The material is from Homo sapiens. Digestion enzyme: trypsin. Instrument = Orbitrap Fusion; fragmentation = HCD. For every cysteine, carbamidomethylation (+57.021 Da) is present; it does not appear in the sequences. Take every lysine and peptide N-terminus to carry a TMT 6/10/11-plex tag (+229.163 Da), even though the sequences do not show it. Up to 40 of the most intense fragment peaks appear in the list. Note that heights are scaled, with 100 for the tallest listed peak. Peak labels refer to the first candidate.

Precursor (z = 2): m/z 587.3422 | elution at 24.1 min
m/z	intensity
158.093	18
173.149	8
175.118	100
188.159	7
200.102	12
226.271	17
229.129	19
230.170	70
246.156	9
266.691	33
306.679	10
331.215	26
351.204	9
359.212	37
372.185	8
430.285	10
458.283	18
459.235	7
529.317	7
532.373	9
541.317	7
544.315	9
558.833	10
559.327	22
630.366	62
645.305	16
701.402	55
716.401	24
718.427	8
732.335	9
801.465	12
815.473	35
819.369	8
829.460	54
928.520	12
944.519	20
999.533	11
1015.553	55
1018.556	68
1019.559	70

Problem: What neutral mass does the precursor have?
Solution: First m/z − 1.00728, then × 2: 1172.670 Da.

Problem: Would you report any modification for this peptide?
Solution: Negative.

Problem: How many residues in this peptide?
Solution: Length: 9 residues.

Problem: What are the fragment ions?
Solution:
158.09 y1-NH3
175.12 y1
200.10 AQ internal
229.13 y2-NH3
230.17 intact tag
246.16 y2
331.22 a1
359.21 b1
372.19 TAAQ internal
430.29 a2
458.28 b2
541.32 b3-H2O
544.32 y5
559.33 b3
630.37 b4
701.40 b5
716.40 y7
801.47 a6
815.47 y8
829.46 b6
928.52 b7

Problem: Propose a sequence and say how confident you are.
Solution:
1. EVTAAQVAR: 0.99

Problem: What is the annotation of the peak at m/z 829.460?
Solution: That's b6 at m/z 829.460, in other words the first 6 residues (EVTAAQ), charge 1+.

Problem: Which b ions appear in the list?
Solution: b1, b2, b3, b4, b5, b6 and b7.

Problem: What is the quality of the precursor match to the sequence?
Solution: The calculated m/z is 587.3431, so the error is -1.5 ppm.

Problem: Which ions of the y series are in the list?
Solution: y1, y2, y5, y7 and y8.